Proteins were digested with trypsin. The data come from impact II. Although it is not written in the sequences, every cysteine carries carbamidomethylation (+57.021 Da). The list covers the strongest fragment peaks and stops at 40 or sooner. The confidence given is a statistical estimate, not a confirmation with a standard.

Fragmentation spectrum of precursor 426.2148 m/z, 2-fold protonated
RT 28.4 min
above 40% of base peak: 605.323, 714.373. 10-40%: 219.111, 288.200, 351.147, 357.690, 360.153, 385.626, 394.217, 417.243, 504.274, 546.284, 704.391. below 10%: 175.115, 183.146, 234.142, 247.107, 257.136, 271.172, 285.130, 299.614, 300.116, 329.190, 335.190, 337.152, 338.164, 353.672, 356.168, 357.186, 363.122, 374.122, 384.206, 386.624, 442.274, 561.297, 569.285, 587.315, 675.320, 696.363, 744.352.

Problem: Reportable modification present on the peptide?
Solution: Yes. Modification(s): oxidation on M1.

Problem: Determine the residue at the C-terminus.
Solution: Arginine (R)

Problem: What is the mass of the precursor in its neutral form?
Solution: 850.415 Da [(m/z − 1.00728) × 2].

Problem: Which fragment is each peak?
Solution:
* 605.323 = y5
* 394.217 = prec-CH4SO^2+
* 504.274 = y4
* 219.111 = a2
* 288.200 = y2
* 417.243 = y3
* 704.391 = y6
* 247.107 = b2
* 175.115 = y1
* 271.172 = y2-NH3
* 587.315 = y5-H2O

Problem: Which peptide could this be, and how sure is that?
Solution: M[+15.9949]VTSELR
Confidence in the match: 0.99

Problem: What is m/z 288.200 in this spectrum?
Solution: Peak at m/z 288.200, assigned y2: the last 2 residues (LR), charge 1+.

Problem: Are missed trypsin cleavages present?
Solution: Missed cleavages: none.

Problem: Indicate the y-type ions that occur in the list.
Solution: y1, y2, y3, y4, y5 and y6.